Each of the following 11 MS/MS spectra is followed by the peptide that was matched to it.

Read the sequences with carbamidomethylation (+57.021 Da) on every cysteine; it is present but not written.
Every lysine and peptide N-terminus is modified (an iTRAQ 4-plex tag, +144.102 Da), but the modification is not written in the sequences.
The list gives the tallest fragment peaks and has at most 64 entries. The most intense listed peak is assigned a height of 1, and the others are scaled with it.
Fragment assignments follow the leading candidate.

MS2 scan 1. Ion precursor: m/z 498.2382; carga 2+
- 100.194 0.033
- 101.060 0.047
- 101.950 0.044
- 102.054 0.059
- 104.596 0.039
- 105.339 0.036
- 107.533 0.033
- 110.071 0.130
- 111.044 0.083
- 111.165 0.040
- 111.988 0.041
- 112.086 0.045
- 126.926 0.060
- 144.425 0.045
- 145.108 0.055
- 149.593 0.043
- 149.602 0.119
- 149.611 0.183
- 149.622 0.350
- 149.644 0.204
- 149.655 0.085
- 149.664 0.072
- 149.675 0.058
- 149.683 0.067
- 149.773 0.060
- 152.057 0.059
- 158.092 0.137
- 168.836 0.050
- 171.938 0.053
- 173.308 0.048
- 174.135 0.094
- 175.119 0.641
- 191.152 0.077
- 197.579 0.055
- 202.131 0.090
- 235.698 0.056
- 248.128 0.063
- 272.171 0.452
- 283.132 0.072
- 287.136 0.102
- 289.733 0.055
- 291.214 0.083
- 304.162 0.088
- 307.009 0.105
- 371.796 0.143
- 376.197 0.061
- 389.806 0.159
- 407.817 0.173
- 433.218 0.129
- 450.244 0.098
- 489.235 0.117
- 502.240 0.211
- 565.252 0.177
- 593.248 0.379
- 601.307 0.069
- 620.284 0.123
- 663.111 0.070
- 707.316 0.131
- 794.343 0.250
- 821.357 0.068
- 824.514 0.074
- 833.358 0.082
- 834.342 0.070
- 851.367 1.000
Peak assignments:
- y1 +R, 175.119
- y2 +E, 304.162
- y5 +GCV, 620.284
- y6 +S, 707.316
- y7 +S, 794.343
- b1 +G, 202.131
- b3 +SS, 376.197
- b4 +G, 433.218
- b5 +C, 593.248
- b7 +VE, 821.357
- y1-17, 158.092
- y2-17, 287.136
- a1, 174.135
- a5, 565.252
- precursor-18^2+, 489.235
- E immonium, 102.054
- R-17 immonium, 112.086
- intact tag, 145.108
Sequence: GSSGCVER
Confidence: 99%

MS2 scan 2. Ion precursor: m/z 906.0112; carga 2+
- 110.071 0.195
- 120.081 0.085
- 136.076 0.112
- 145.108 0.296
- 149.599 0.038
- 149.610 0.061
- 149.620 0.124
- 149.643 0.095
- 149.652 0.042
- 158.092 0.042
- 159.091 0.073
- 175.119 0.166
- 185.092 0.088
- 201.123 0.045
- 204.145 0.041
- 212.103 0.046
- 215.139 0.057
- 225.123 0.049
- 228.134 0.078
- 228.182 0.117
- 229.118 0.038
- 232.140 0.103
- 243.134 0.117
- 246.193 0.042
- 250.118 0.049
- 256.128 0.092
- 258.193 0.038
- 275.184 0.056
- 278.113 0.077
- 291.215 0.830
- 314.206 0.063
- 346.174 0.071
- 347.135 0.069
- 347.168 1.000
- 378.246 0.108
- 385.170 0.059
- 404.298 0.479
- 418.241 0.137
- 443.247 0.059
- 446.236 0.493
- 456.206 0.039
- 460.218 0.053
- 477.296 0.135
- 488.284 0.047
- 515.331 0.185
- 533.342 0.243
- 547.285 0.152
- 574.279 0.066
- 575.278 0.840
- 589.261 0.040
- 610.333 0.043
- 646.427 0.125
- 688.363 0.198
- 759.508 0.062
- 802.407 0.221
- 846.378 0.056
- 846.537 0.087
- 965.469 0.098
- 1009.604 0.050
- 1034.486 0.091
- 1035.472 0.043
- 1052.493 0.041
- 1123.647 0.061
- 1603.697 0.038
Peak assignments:
- y1 +K, 291.215
- y2 +I, 404.298
- y3 +E, 533.342
- y4 +I, 646.427
- y5 +L, 759.508
- y6 +S, 846.537
- y7 +Y, 1009.604
- y8 +N, 1123.647
- b1 +S, 232.140
- b2 +D, 347.168
- b3 +V, 446.236
- b4 +E, 575.278
- b5 +I, 688.363
- b6 +N, 802.407
- b7 +Y, 965.469
- b8 +S, 1052.493
- y3-18, 515.331
- b8-18, 1034.486
- b8-17, 1035.472
- a1, 204.145
- a3, 418.241
- a4, 547.285
- int(SL), 201.123
- int(EI-28), 215.139
- int(EI-18), 225.123
- int(IN), 228.134
- int(VE), 229.118
- int(EI), 243.134
- int(NY-28), 250.118
- int(NY), 278.113
- int(SLI), 314.206
- int(SLIE), 443.247
- Y immonium, 136.076
- intact tag, 145.108
Sequence: SDVEINYSLIEIK
Confidence: 90%

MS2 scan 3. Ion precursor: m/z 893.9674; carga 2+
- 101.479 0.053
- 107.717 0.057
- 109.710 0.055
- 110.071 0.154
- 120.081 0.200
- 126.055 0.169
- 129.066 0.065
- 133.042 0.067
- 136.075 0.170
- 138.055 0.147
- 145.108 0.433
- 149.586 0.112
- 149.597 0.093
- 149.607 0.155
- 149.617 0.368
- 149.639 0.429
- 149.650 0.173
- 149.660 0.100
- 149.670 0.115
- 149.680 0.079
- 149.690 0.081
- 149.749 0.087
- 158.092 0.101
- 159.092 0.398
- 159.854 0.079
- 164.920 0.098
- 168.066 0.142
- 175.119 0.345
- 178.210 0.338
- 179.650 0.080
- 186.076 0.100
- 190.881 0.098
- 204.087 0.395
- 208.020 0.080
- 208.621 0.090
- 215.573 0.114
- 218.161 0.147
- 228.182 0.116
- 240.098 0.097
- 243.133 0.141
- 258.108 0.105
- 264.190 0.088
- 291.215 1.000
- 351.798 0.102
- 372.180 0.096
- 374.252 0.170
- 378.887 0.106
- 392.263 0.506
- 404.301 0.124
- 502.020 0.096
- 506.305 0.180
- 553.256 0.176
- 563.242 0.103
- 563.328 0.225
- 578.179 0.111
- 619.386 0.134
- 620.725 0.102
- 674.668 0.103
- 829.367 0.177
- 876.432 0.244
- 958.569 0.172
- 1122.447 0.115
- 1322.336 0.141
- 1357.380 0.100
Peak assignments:
- y1 +K, 291.215
- y2 +I, 404.301
- y4 +SQ, 619.386
- y7 +PLE, 958.569
- b3 +TFC, 553.256
- b5 +FE, 829.367
- a1, 218.161
- F immonium, 120.081
- C(cam) immonium, 133.042
- intact tag, 145.108
Sequence: TFCFEPLESQIK
Confidence: 90%

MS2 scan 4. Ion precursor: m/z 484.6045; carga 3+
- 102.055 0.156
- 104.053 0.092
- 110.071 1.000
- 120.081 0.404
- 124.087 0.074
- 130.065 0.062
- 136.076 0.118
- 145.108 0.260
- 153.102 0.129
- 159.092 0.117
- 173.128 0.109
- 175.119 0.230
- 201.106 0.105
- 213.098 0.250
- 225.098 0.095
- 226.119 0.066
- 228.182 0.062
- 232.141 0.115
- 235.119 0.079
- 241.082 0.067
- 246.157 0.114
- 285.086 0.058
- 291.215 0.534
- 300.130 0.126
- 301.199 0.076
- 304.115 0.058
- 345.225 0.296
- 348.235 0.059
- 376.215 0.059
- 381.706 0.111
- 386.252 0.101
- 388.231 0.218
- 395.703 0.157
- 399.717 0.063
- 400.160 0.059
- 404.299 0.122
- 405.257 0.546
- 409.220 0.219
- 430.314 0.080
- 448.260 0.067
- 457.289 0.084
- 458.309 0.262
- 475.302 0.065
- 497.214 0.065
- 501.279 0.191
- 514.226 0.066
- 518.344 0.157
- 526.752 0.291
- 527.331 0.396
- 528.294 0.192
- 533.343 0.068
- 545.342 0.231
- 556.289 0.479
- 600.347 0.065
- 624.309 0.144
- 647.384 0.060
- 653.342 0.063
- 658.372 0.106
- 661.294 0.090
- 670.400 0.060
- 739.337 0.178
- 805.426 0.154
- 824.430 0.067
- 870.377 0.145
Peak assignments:
- y1 +K, 291.215
- y2 +N, 405.257
- y3 +I, 518.344
- y4 +E, 647.384
- b1 +S, 232.141
- b2 +L, 345.225
- b3 +I, 458.309
- b4 +S, 545.342
- b6 +ME, 805.426
- y2-17, 388.231
- b4-18, 527.331
- b5-18, 658.372
- a3, 430.314
- E immonium, 102.055
- M immonium, 104.053
- intact tag, 145.108
Sequence: SLISMEEINK
Confidence: 99%

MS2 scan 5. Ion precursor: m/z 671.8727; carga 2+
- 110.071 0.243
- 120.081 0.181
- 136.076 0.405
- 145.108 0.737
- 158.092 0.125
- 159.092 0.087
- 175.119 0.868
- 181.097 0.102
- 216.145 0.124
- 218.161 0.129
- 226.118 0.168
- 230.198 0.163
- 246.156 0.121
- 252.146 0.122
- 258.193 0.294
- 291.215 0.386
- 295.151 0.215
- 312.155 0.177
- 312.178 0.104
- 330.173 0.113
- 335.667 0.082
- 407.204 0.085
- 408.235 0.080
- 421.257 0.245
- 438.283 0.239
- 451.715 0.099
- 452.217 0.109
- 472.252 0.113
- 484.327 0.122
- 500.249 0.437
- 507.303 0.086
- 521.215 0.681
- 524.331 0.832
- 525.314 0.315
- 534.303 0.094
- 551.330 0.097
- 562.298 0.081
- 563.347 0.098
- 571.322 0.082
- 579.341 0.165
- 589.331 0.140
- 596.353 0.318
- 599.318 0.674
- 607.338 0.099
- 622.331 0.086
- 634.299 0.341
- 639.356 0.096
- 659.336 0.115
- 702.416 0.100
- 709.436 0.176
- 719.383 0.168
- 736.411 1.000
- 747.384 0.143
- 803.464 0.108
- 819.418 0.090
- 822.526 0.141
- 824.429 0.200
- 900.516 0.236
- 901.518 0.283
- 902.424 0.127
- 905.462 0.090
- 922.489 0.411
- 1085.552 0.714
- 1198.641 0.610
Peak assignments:
- y1 +K, 291.215
- y2 +F, 438.283
- y3 +S, 525.314
- y4 +A, 596.353
- y5 +L, 709.436
- y6 +L, 822.526
- b1 +T, 246.156
- b3 +CD, 521.215
- b4 +L, 634.299
- b5 +L, 747.384
- y2-17, 421.257
- y3-18, 507.303
- a1, 218.161
- a5, 719.383
- F immonium, 120.081
- intact tag, 145.108
Sequence: TCDLLASFK
Confidence: 90%
Further peaks fit a co-eluting peptide: IYWPDVIHR (2+, m/z 671.87): y1 175.119, y2 312.178, y4 524.331, b3 607.338, y5 639.356, y6 736.411, b5 819.418, y7 922.489, y8 1085.552

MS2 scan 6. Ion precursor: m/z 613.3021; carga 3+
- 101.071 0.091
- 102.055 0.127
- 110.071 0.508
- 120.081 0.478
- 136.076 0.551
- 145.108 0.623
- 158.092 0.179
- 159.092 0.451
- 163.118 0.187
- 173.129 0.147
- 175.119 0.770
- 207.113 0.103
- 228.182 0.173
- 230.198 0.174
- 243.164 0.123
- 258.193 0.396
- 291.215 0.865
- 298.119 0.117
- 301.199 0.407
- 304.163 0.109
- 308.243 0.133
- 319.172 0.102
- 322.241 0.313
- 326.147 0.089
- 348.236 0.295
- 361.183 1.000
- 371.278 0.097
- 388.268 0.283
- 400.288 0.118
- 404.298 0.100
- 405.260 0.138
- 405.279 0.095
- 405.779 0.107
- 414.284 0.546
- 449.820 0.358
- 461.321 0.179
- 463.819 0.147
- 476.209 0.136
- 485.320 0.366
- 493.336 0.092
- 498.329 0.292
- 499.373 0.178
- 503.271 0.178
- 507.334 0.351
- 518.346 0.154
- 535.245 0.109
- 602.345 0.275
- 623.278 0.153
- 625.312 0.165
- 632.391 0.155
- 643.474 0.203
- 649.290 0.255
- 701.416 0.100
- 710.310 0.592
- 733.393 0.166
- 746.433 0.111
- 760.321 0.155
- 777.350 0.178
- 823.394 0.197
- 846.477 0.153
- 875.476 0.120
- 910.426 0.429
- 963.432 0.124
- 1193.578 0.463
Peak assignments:
- y1 +R, 175.119
- y3 +SG, 319.172
- y5 +SE, 535.245
- y6 +N, 649.290
- y7 +Q, 777.350
- y8 +W, 963.432
- b1 +I, 258.193
- b2 +F, 405.260
- b3 +I, 518.346
- b4 +N, 632.391
- b5 +N, 746.433
- b6 +E, 875.476
- y1-17, 158.092
- y7-17, 760.321
- a1, 230.198
- Q immonium, 101.071
- E immonium, 102.055
- F immonium, 120.081
- W immonium, 159.092
- intact tag, 145.108
Sequence: IFINNEWQNSESGR
Confidence: 99%

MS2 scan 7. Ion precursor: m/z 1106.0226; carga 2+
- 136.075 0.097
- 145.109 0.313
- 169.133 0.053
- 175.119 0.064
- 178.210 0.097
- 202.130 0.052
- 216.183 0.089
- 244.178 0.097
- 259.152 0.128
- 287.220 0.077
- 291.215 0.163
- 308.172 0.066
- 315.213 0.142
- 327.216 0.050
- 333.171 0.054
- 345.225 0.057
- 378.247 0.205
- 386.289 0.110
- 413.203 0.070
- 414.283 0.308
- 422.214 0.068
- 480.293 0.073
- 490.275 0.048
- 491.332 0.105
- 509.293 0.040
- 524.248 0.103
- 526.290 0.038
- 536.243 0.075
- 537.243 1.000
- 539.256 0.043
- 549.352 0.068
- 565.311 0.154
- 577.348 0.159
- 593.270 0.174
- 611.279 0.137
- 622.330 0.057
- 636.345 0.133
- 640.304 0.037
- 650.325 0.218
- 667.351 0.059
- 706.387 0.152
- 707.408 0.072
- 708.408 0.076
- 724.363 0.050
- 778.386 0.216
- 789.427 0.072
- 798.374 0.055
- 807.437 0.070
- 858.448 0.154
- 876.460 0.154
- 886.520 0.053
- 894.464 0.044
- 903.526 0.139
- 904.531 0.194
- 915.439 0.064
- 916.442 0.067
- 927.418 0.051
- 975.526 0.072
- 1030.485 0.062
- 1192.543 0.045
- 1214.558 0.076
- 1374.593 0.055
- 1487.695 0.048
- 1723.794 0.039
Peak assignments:
- y1 +R, 175.119
- y4 +YSN, 539.256
- y5 +T, 640.304
- y7 +SA, 798.374
- y8 +E, 927.418
- y11 +SSL, 1214.558
- y12 +C, 1374.593
- b1 +Y, 308.172
- b3 +SE, 524.248
- b4 +S, 611.279
- b5 +L, 724.363
- b4-18, 593.270
- Y immonium, 136.075
- intact tag, 145.109
Sequence: YSESLLCSSLESATYSNR
Confidence: 90%

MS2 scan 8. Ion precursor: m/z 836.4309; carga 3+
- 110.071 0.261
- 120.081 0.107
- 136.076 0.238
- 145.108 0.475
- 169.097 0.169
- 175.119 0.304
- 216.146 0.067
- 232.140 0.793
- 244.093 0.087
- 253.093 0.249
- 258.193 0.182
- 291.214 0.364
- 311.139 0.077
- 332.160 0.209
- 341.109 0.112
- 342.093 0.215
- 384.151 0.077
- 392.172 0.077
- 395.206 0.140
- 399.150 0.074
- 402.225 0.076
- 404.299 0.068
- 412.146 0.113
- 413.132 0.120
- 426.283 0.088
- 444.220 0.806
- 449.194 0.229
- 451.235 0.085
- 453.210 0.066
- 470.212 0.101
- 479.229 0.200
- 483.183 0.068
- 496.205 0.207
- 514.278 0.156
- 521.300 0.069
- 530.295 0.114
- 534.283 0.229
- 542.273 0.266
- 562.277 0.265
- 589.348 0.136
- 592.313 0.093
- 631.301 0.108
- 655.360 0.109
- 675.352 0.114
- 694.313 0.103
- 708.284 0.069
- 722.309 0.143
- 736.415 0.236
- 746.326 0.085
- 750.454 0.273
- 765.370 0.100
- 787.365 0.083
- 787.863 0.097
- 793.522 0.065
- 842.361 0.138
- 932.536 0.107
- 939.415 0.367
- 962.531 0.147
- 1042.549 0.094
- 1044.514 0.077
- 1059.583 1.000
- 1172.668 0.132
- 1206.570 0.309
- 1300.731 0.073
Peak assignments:
- y1 +R, 175.119
- y2 +G, 232.140
- y4 +PD, 444.220
- y8, 842.361
- y9 +P, 939.415
- y9^2+, 470.212
- y12 +PAV, 1206.570
- b1 +I, 258.193
- b3 +PA, 426.283
- b4 +Y, 589.348
- b5 +F, 736.415
- b7-18, 932.536
- int(PAY), 332.160
- int(PGED), 399.150
- int(TVHD), 453.210
- int(PAYF), 479.229
- int(PPGED), 496.205
- int(PAYFI), 592.313
- H immonium, 110.071
- F immonium, 120.081
- Y immonium, 136.076
- intact tag, 145.108
Sequence: IPAYFITVHDPAVPPGEDPDGR
Confidence: 90%

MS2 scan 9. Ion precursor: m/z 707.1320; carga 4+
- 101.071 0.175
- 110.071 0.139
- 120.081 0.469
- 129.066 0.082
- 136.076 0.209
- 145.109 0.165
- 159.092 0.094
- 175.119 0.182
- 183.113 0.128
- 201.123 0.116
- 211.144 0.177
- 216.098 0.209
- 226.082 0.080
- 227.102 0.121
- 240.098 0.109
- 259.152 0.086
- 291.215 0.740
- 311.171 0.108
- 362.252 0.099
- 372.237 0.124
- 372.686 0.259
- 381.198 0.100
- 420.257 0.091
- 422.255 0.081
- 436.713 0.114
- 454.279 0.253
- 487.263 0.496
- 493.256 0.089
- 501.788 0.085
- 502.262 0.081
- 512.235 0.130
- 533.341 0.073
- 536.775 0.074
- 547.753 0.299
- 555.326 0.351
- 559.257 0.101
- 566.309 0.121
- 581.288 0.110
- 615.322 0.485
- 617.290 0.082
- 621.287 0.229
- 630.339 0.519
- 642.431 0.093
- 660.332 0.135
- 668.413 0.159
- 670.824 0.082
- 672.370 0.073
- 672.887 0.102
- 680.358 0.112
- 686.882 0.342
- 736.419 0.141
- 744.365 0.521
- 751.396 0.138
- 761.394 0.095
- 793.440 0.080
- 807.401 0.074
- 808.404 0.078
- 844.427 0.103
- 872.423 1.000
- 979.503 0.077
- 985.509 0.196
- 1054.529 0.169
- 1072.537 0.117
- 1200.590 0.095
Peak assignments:
- y1 +K, 291.215
- y2 +Y, 454.279
- y3 +T, 555.326
- y4 +L, 668.413
- b3 +ELD, 502.262
- b4 +D, 617.290
- b6^2+ +KL, 501.788
- b7^2+ +E, 566.309
- b8^2+ +Q, 630.339
- b9^2+ +L, 686.882
- b10^2+ +V, 736.419
- b11^2+ +N, 793.440
- Q immonium, 101.071
- Y immonium, 136.076
- intact tag, 145.109
Sequence: ELDDKLEQLVNQTDDLLTYK
Confidence: 99%

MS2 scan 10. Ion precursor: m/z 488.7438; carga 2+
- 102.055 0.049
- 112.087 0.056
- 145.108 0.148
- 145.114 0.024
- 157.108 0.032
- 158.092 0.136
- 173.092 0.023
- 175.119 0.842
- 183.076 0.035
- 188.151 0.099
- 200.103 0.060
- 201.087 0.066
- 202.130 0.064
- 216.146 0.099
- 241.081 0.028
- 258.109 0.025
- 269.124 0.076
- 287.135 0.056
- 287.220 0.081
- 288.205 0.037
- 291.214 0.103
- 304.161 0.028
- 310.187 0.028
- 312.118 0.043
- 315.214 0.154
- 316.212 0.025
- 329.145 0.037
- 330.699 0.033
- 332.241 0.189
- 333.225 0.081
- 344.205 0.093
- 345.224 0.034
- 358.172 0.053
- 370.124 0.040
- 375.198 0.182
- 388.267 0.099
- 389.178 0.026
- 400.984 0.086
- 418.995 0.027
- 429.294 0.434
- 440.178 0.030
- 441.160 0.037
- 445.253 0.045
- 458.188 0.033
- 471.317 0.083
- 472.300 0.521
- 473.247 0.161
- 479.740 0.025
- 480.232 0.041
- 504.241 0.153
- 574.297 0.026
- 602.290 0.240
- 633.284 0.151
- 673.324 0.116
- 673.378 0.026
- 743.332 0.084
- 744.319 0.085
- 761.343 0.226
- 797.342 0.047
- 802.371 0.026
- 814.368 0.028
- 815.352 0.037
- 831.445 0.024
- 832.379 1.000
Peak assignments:
- y1 +R, 175.119
- y2 +E, 304.161
- y3 +A, 375.198
- y4 +E, 504.241
- y5 +E, 633.284
- y6 +Q, 761.343
- b1 +A, 216.146
- b2 +Q, 344.205
- b3 +E, 473.247
- b4 +E, 602.290
- b5 +A, 673.324
- b6 +E, 802.371
- y1-18, 157.108
- y1-17, 158.092
- y2-17, 287.135
- y3-17, 358.172
- y6-18, 743.332
- y6-17, 744.319
- a1, 188.151
- a2, 316.212
- a3, 445.253
- a4, 574.297
- precursor-18^2+, 479.740
- precursor-17^2+, 480.232
- int(EA-28), 173.092
- int(EA-18), 183.076
- int(EA), 201.087
- int(QE), 258.109
- int(QEEA), 458.188
- E immonium, 102.055
- R-17 immonium, 112.087
- intact tag, 145.108
Sequence: AQEEAER
Confidence: 99%

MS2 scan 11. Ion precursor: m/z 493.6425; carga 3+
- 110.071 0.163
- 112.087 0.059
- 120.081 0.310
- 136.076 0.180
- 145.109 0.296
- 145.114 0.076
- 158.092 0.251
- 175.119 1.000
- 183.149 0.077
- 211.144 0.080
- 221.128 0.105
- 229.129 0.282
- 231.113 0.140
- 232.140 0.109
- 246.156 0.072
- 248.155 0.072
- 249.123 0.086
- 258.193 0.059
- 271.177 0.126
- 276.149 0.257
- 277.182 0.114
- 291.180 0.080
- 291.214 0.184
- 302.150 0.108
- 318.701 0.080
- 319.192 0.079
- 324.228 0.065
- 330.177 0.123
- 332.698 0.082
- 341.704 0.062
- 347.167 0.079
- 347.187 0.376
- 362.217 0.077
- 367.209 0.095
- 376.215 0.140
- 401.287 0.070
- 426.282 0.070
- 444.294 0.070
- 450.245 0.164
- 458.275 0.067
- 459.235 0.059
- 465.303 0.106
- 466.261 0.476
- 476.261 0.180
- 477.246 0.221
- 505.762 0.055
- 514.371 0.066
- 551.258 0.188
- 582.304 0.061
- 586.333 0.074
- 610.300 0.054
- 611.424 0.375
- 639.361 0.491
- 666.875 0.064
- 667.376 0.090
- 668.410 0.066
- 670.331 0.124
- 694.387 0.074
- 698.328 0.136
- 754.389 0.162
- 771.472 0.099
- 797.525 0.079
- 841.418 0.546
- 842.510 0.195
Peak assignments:
- y1 +R, 175.119
- y3 +LL, 401.287
- y4 +L, 514.371
- y5 +P, 611.424
- y7 +SV, 797.525
- b3 +VIS, 444.294
- b4^2+ +H, 291.180
- b5^2+ +T, 341.704
- y1-17, 158.092
- y2-17, 271.177
- b3-18, 426.282
- b5-18^2+, 332.698
- b6-18^2+, 376.215
- int(PLL), 324.228
- H immonium, 110.071
- R-17 immonium, 112.087
- intact tag, 145.109
Sequence: VISHTSVPLLLR
Confidence: 99%

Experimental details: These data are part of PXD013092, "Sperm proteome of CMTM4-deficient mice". The biological source of the sample is Mus musculus. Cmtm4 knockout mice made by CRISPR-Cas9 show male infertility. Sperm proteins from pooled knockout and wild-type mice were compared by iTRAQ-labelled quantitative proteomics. Recorded for this sample: material: sperm; itraq mix: Cmtm4 knockout and wild type. Digest: trypsin. Recorded on Q Exactive.